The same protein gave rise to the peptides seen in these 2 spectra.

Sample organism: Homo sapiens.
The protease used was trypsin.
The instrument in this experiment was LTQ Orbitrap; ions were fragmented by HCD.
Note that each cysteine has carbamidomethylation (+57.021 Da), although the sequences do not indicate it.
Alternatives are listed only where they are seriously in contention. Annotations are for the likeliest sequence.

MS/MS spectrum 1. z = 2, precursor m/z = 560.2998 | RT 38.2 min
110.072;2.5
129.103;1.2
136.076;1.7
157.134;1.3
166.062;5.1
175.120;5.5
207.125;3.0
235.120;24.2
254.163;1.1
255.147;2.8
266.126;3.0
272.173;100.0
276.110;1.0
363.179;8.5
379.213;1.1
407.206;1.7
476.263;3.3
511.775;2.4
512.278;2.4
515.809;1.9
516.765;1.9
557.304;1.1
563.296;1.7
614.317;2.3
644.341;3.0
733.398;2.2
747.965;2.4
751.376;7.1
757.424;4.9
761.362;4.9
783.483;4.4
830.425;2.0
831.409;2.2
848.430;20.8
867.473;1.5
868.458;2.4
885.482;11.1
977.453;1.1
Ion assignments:
mz,ion
175.120,y(1) +R
272.173,y(2) +P
557.304,y(5) +GLD
644.341,y(6) +S
757.424,y(7) +L
379.213,y(7)^2+
885.482,y(8) +Q
511.775,y(9)^2+ +H
235.120,b(2) +PH
363.179,b(3) +Q
476.263,b(4) +L
563.296,b(5) +S
733.398,b(7) +GL
848.430,b(8) +D
254.163,y(2)-18
255.147,y(2)-17
867.473,y(8)-18
868.458,y(8)-17
830.425,b(8)-18
831.409,b(8)-17
207.125,a(2)
266.126,int. HQ
110.072,imm(H)
512.278,y(9)^2+ 13C
Best candidate: PHQLSGLDPR (prob. 99%)

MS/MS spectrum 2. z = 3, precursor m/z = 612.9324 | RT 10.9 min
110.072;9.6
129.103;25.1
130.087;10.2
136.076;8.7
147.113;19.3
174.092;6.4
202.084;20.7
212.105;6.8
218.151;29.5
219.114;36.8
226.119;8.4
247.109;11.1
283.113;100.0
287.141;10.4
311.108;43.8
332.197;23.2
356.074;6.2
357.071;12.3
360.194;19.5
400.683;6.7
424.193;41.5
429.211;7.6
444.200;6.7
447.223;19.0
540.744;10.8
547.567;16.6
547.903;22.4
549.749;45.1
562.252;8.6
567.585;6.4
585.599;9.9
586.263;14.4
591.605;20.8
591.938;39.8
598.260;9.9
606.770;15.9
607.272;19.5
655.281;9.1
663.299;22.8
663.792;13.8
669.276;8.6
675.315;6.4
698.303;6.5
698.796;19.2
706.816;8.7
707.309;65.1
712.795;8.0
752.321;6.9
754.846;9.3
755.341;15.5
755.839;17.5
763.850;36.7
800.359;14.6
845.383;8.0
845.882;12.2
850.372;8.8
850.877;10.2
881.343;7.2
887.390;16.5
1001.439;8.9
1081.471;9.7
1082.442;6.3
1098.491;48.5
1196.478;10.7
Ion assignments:
mz,ion
147.113,y(1) +K
218.151,y(2) +A
332.197,y(3) +N
447.223,y(4) +N(deam)
562.252,y(5) +D
663.299,y(6) +T
800.359,y(7) +H
400.683,y(7)^2+
887.390,y(8) +S
444.200,y(8)^2+
1001.439,y(9) +N
1098.491,y(10) +P
549.749,y(10)^2+
606.770,y(11)^2+ +N
663.792,y(12)^2+ +N
707.309,y(13)^2+ +S
763.850,y(14)^2+ +L
845.383,y(15)^2+ +Y
311.108,b(2) +M(ox)Y
424.193,b(3) +L
129.103,y(1)-18
130.087,y(1)-17
429.211,y(4)-18
1081.471,y(10)-17
540.744,y(10)-18^2+
598.260,y(11)-17^2+
655.281,y(12)-17^2+
698.303,y(13)-18^2+
698.796,y(13)-17^2+
754.846,y(14)-18^2+
755.341,y(14)-17^2+
247.109,b(2)-64
360.194,b(3)-64
675.315,b(6)-64
283.113,a(2)
591.605,precursor-64^3+
202.084,int. SN
212.105,int. NP
110.072,imm(H)
136.076,imm(Y)
591.938,precursor-64^3+ 13C
607.272,y(11)^2+ 13C
755.839,y(14)-17^2+ 13C
845.882,y(15)^2+ 13C
Best candidate: M(ox)YLSNNPNSHTDN(deam)NAK (prob. 90%) / M(ox)YLSNNPNSHTDNN(deam)AK (prob. 5%)

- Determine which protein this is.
  Transcription factor AP-2-alpha (TFAP2A, P05549).

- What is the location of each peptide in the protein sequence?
  PHQLSGLDPR (115-124), MYLSNNPNSHTDNNAK (412-427).

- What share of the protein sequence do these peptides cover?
  Sequence coverage: 26/437 residues, 6%.